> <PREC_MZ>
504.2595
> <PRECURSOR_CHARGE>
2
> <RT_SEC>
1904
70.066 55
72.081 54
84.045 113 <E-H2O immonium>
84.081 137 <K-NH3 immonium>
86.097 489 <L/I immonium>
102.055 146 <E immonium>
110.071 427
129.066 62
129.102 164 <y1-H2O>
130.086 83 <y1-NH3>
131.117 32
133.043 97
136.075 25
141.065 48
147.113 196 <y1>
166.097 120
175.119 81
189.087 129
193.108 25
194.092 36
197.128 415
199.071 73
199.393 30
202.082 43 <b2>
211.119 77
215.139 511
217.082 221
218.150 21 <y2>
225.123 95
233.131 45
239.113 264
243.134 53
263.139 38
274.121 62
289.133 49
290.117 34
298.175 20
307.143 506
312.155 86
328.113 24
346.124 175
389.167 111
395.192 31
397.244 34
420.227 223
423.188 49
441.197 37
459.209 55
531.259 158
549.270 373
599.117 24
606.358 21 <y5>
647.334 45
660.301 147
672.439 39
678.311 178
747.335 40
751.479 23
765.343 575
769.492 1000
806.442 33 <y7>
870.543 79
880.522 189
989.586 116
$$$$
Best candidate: SNAEQFIAK, probability 90%
Elemental formula: C44H70N12O15 | Calculated mass: 1006.5084 Da | Precursor mass error: -3.9 ppm | Bond coverage: 4 of 8 | Order not fixed by the main ion series: S1-N2, A3-E4, Q5-I7
Probable co-eluting peptide: ELSEELC(cam)K, charge 2, m/z 504.24; its peaks: b2 = 243.13; y2 = 307.14; y3 = 420.23; b4 = 459.21; y4 = 549.27; y5 = 678.31; y6 = 765.34

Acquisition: The sample under study is from Schistosoma mansoni. The proteins underwent trypsin digestion. Instrument of acquisition: Q Exactive HF.